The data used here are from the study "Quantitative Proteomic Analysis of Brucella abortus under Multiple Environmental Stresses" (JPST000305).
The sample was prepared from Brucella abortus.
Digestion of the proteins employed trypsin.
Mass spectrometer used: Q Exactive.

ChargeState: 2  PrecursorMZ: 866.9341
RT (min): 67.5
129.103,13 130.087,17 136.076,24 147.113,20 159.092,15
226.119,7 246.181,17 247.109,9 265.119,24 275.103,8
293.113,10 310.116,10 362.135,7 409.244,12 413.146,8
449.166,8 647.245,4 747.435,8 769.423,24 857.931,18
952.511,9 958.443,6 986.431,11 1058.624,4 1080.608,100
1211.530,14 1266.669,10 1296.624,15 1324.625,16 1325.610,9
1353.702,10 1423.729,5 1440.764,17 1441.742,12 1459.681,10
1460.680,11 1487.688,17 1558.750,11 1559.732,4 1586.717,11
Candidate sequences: unidentified